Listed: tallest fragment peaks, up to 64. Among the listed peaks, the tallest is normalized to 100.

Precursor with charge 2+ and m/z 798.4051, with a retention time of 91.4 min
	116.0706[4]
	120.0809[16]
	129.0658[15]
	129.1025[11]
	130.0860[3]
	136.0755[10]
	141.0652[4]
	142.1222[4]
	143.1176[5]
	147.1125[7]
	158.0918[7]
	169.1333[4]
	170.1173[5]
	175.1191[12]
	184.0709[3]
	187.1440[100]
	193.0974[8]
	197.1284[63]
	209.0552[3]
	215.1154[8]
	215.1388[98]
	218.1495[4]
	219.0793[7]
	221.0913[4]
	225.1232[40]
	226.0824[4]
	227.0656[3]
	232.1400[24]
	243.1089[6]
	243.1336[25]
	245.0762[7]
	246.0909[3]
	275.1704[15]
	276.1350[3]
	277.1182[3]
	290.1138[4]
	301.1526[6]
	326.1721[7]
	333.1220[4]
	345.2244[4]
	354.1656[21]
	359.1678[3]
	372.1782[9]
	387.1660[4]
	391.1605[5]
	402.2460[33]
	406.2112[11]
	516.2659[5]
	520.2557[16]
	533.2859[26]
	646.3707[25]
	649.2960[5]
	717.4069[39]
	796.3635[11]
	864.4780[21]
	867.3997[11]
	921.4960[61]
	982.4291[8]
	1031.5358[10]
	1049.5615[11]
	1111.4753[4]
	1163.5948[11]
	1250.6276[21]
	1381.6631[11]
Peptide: TIMSNQGFALMGIGR (99%)
Mods: none
Calculated monoisotopic mass: 1594.7960 Da
Explained intensity: 65%
Cleavages seen: 13 of 14
Annotated peaks:
175.1191: y1
232.1400: y2
345.2244: y3
402.2460: y4
533.2859: y5
646.3707: y6
717.4069: y7
864.4780: y8
921.4960: y9
1049.5615: y10
1163.5948: y11
1250.6276: y12
1381.6631: y13
215.1388: b2
158.0918: y1-NH3
215.1154: y2-NH3
197.1284: b2-H2O
187.1440: a2
219.0793: internal MS
243.1089: internal NQ
276.1350: internal GFA
333.1220: internal MSN
120.0809: F immonium

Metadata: The biological source of the sample is Priestia megaterium NBRC 15308 = ATCC 14581. Proteomic analysis of Priestia megaterium cells on a Q Exactive mass spectrometer. Sample details: strain: NBRC 15308 (ATCC 14581). Enzymatic digestion was performed using trypsin. Analysis was carried out on Q Exactive.